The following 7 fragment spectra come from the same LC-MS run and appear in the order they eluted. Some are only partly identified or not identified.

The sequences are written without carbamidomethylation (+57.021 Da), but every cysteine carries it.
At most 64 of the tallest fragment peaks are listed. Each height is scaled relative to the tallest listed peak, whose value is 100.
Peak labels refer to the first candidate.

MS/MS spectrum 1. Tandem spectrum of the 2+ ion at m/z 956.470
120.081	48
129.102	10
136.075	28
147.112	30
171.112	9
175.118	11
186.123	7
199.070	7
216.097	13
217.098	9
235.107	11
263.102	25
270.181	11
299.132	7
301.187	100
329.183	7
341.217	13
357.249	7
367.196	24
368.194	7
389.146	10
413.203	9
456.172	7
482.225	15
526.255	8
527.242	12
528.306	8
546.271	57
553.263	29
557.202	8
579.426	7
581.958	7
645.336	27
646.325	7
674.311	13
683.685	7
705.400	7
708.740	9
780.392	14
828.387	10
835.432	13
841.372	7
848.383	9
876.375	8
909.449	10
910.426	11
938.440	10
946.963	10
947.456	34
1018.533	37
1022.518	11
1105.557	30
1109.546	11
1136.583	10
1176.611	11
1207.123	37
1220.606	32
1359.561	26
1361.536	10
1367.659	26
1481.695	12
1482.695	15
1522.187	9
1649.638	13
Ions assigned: y1 +K (147.112); y3 +PG (301.187); y6 +GGM (546.271); y7 +V (645.336); y10 +PLY (1018.533); y11 +S (1105.557); y12 +D (1220.606); y13 +F (1367.659); y14 +N (1481.695); b2 +QS (216.097); y1-H2O (129.102); y2-H2O (186.123); b2-NH3 (199.070); b3-H2O (299.132); b4-NH3 (413.203); b5-H2O (526.255); b5-NH3 (527.242); b6-NH3 (674.311); b8-NH3 (876.375); precursor-H2O^2 (946.963); precursor-NH3^2 (947.456); internal FD-CO (235.107); internal FD (263.102); internal TLN (329.183); immonium F (120.081); immonium Y (136.075); y14 M+1 (1482.695)
Rank 1: QSTLNFDSPLYVGGMPGK picked at isotope +1
P(correct): 90%

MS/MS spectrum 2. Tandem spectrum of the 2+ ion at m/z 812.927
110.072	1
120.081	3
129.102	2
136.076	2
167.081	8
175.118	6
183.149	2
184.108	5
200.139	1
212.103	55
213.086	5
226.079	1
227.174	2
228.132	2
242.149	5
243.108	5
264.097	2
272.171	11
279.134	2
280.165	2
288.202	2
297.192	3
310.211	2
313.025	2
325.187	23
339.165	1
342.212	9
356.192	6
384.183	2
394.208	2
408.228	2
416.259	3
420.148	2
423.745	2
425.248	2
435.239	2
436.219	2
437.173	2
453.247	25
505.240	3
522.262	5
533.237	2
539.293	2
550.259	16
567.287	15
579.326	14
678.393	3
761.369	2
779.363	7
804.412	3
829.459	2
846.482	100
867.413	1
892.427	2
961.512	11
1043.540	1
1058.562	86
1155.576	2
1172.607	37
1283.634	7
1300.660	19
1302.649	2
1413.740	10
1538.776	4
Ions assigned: y1 +R (175.118); y2 +L (288.202); y3 +Q (416.259); y4 +Y (579.326); y5 +V (678.393); y7 +PA (846.482); y7^2 (423.745); y8 +D (961.512); y9 +P (1058.562); y10 +N (1172.607); y11 +Q (1300.660); y12 +I (1413.740); b2 +PN (212.103); b3 +I (325.187); b4 +Q (453.247); b5 +N (567.287); b7 +PD (779.363); y7-NH3 (829.459); y10-NH3 (1155.576); y11-NH3 (1283.634); b4-H2O (435.239); b4-NH3 (436.219); b5-NH3 (550.259); a2 (184.108); a3 (297.192); a4 (425.248); a5 (539.293); precursor-NH3^2 (804.412); internal NI-CO (200.139); internal PD (213.086); internal NI (228.132); internal IQ (242.149); internal QN (243.108); internal NIQ (356.192); immonium Y (136.076)
Rank 1: PNIQNPDPAVYQLR
P(correct): 99%

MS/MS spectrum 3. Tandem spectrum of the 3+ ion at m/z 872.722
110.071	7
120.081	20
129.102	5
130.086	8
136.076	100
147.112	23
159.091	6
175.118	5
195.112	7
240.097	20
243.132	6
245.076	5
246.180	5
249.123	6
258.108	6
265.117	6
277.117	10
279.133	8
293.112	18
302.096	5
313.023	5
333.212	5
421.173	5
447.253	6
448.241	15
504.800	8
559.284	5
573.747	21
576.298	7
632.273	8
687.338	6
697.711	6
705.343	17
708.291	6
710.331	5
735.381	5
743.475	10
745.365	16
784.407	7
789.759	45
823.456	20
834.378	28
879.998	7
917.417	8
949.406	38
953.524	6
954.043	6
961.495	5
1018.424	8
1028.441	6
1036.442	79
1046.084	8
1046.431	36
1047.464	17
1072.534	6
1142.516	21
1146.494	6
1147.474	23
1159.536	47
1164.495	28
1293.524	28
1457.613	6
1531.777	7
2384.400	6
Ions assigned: y1 +K (147.112); y2 +V (246.180); y3 +S (333.212); y4 +D (448.241); y5 +Q (576.298); y6 +E (705.343); y7 +E (834.378); y8 +D (949.406); y9 +S (1036.442); y10 +Q (1164.495); y11 +E (1293.524); b5 (632.273); b6 +L (745.365); b8 +GD (917.417); b10 +EL (1159.536); y1-H2O (129.102); y1-NH3 (130.086); y6-H2O (687.338); y9-H2O (1018.424); y10-H2O (1146.494); y10-NH3 (1147.474); y10-H2O^2 (573.747); b9-H2O (1028.441); b10-NH3 (1142.516); internal EQ-H2O (240.097); internal EL (243.132); internal DE (245.076); internal EQ (258.108); internal YE-CO (265.117); internal YE (293.112); internal GDE (302.096); internal YEQ (421.173); immonium F (120.081); immonium Y (136.076); immonium W (159.091)
Rank 1: SPWNFLGDELYEQSDEEQDSVK picked at isotope +1
P(correct): 90%

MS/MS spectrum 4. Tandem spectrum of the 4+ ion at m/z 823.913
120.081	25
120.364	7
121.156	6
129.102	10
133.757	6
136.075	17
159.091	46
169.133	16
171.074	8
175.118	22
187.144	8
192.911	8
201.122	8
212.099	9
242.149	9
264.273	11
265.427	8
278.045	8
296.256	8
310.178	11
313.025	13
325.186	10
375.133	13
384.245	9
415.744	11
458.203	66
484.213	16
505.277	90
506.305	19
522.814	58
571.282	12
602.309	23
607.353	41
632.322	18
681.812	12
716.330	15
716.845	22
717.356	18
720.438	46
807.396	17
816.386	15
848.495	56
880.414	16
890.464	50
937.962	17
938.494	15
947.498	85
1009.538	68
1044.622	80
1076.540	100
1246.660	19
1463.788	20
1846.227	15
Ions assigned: y1 +R (175.118); y4 +FAL (506.305); y5 +T (607.353); y6 +L (720.438); y7 +Q (848.495); y9 +PV (1044.622); y9^2 (522.814); b2 +LS (201.122); b13^2 (716.330); b15^2 +VT (816.386); y7-H2O^2 (415.744); internal PVQ (325.186); immonium F (120.081)
Rank 1: LSQTSNVDKEEEAVTIEMN[Deamidated]EPVQLTFALR
P(correct): 70%
Could also be: LSQTSNVDKEEEAVTIEMNEPVQLTFALR picked at isotope +1 15%

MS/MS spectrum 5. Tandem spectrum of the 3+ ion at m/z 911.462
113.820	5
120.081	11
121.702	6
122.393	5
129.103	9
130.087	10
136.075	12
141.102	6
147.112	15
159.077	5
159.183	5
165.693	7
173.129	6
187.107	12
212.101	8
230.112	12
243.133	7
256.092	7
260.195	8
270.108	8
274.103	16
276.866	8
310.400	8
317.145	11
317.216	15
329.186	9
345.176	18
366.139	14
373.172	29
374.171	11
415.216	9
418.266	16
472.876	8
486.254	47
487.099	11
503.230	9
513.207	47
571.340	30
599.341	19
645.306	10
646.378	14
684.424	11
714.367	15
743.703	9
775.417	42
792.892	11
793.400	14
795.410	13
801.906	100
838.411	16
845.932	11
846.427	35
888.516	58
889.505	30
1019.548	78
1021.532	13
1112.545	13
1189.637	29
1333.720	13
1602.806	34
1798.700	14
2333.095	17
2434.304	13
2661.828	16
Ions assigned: y1 +K (147.112); y2 +L (260.195); y3 +G (317.216); y4 +T (418.266); y6 +EV (646.378); y7 +E (775.417); y8 +L (888.516); y9 +M (1019.548); y11 +GL (1189.637); y13 +GS (1333.720); y16 +PGD (1602.806); y16^2 (801.906); b2 +AS (159.077); b3 +D (274.103); b4 +V (373.172); b5 +L (486.254); b6 +L (599.341); b7 +D (714.367); y1-H2O (129.103); y1-NH3 (130.087); y16-H2O^2 (792.892); y16-NH3^2 (793.400); b3-H2O (256.092); b11-NH3 (1112.545); a4 (345.176); internal TQ-H2O (212.101); internal TQ (230.112); internal LE (243.133); internal PGD (270.108); internal TQS (317.145); internal SDVL (415.216)
Rank 1: ASDVLLDVTQSPGDGSGLMLEEVTGLK picked at isotope +1
P(correct): 85%

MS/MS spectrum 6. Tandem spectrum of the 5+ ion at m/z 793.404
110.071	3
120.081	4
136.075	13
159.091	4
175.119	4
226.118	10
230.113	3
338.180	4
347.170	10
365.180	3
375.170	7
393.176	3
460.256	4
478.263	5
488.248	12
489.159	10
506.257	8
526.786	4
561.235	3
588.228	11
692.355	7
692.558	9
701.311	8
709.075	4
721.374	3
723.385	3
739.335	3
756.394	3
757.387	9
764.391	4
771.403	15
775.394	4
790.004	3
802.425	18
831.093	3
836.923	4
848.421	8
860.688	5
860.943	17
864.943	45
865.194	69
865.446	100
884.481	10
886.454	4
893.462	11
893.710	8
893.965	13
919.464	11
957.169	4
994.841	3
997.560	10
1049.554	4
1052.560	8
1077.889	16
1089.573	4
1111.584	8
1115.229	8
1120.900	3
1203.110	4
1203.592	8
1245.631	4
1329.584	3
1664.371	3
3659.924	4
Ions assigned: y1 +R (175.119); y2 +Y (338.180); y6 (802.425); y8 +HL (1052.560); y8^2 (526.786); y18^2 (1111.584); y20^2 +HM (1245.631); y22^3 +HE (919.464); y24^3 +LI (994.841); y27^3 +QSY (1120.900); b3 +AGT (230.113); b4 +Y (393.176); b5 +L (506.257); b4-H2O (375.170); b5-H2O (488.248); a4 (365.180); a5 (478.263); precursor-NH3^5 (790.004); immonium H (110.071); immonium F (120.081); immonium Y (136.075)
Rank 1: AGTYLPQSYLIHEHMVITDRIEN[Deamidated]IDHLGFFIYR
P(correct): 90%

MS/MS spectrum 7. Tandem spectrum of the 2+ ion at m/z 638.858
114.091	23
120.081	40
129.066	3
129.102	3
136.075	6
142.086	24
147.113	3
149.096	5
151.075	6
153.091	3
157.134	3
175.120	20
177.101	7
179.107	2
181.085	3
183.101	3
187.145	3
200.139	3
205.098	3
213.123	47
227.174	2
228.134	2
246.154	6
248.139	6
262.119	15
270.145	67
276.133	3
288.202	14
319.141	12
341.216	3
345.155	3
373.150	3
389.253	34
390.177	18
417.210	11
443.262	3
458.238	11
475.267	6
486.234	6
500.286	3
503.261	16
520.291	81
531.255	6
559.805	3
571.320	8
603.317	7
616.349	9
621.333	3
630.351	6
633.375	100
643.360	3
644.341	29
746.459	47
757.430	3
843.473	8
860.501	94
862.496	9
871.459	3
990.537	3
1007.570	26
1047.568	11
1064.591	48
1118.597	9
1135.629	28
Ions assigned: y1 +R (175.120); y2 +L (288.202); y3 +T (389.253); y4 +M (520.291); y5 +L (633.375); y6 +L (746.459); y7 +N (860.501); y8 +F (1007.570); y9 +G (1064.591); y10 +A (1135.629); b1 +[Acetyl]-V (142.086); b2 +A (213.123); b3 +G (270.145); b4 +F (417.210); b5 +N (531.255); b6 +L (644.341); b7 +L (757.430); y4-NH3 (503.261); y5-NH3 (616.349); y7-NH3 (843.473); y8-NH3 (990.537); y9-NH3 (1047.568); y10-NH3 (1118.597); y10-NH3^2 (559.805); a1 (114.091); internal AG (129.066); internal GF-CO (177.101); internal NL-CO (200.139); internal GF (205.098); internal LL (227.174); internal NL (228.134); internal FN (262.119); internal AGF (276.133); internal GFN (319.141); internal NLL (341.216); internal AGFN (390.177); immonium F (120.081)
Rank 1: [Acetyl]-VAGFNLLMTLR
P(correct): 99%

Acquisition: Derived from Homo sapiens. The protein sample was treated with trypsin for digestion. Method used for fragmentation: HCD.